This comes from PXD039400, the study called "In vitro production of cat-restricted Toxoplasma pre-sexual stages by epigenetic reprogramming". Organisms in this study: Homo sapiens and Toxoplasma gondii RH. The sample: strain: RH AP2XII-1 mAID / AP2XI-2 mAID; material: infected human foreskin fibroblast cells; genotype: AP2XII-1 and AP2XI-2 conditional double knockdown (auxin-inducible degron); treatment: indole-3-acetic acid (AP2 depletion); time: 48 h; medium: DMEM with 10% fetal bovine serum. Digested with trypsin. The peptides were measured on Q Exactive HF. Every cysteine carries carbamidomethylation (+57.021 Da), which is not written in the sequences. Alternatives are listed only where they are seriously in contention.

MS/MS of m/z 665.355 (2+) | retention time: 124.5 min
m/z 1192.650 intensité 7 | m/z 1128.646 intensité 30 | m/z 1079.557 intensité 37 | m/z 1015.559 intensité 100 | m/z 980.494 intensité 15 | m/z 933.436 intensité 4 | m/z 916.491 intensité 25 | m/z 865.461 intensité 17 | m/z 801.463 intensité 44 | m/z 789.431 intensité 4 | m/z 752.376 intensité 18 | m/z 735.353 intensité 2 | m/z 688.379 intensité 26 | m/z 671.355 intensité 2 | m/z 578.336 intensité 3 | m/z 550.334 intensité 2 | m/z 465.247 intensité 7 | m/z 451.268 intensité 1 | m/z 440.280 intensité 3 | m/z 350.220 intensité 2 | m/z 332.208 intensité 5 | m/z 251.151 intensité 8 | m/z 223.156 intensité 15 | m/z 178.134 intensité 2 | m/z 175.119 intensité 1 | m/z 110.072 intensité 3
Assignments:
y(9)-CH4SO	1015.559
y(7)-CH4SO	801.463
y(9)	1079.557
y(10)-CH4SO	1128.646
y(6)-CH4SO	688.379
y(8)-CH4SO	916.491
y(6)	752.376
y(7)	865.461
a(2)	223.156
y(8)	980.494
b(2)	251.151
b(4)	465.247
y(10)	1192.650
b(3)-H2O	332.208
imm(H)	110.072
b(5)	578.336
y(6)-NH3	735.353
a(5)	550.334
b(3)	350.220
y(1)	175.119
Candidate: HIVDIPSFM[Oxidation]VR 99%
Mods: oxidation on M9
Theoretical neutral mass: 1328.6911 Da
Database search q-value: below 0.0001
Protein match: 40S ribosomal protein S9, putative (BN1205_003310, B9PQU8)
Location: 139-149
Protein's organism: Toxoplasma gondii
Stretches of unproven order: P6-V10